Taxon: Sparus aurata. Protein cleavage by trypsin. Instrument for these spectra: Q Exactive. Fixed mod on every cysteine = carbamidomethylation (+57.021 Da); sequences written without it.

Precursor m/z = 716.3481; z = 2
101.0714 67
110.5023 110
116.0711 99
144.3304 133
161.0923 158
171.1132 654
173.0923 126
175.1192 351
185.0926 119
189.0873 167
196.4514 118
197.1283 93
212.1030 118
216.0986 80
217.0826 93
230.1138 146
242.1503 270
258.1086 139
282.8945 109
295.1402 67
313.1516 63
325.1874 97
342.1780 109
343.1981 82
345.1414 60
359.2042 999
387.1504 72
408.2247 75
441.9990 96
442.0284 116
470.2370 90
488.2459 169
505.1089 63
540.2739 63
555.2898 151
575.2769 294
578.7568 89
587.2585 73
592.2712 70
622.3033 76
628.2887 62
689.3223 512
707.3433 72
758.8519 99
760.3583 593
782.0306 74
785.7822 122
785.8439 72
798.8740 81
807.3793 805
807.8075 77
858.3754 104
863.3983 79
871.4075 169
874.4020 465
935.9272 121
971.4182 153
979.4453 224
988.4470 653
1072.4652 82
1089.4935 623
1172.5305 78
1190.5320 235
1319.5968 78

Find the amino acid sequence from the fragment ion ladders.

Precursor (2+) at m/z 716.3481: neutral mass 1430.682 Da.

y ladder, starting at 19.018 for water plus a proton, read from the C-terminus:
y1 175.1192: +156.1014 = R
y3 359.2042: +184.0850 = perhaps P + S (order unknown)
y4 488.2459: +129.0417 = E
y5 575.2769: +87.0310 = S
y6 689.3223: +114.0454 = N
y7 760.3583: +71.0360 = A
y8 874.4020: +114.0437 = N
y9 988.4470: +114.0450 = N
y10 1089.4935: +101.0465 = T
y11 1190.5320: +101.0385 = T
Going from the last y ion to the whole peptide (MH+): 241.16 = perhaps L/I + Q (order unknown)

Reading the b ions from the N-terminus, with a proton (1.007) as the start:
b2 171.1132: +170.1059 = perhaps A + V, or G + L/I (order unknown)
b3 242.1503: +71.0371 = A
b4 343.1981: +101.0478 = T

That gives [170.1059]ATTNNANSE[184.0850]R; these steps do not settle the rest.

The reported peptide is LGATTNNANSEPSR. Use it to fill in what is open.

170.1059 = LG (calculated 170.106)
184.0850 = PS (calculated 184.085)
The peptide's calculated mass is 1430.675 Da.

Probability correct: 99%
Annotation: b2+ = 171.1132, internal AT = 173.0923, y1+ = 175.1192, internal PS = 185.0926, internal SE-CO = 189.0873, internal GAT-H2O = 212.1030, internal TN = 216.0986, internal SE = 217.0826, internal GAT = 230.1138, b3+ = 242.1503, b4-H2O+ = 325.1874, y3-NH3+ = 342.1780, b4+ = 343.1981, y3+ = 359.2042, y4-H2O+ = 470.2370, y4+ = 488.2459, b6-H2O+ = 540.2739, y5+ = 575.2769, y11-NH3++ = 587.2585, y6+ = 689.3223, prec-H2O++ = 707.3433, y7+ = 760.3583, y8+ = 874.4020, y9-NH3+ = 971.4182, y9+ = 988.4470, y10-NH3+ = 1072.4652, y10+ = 1089.4935, y11-H2O+ = 1172.5305, y11+ = 1190.5320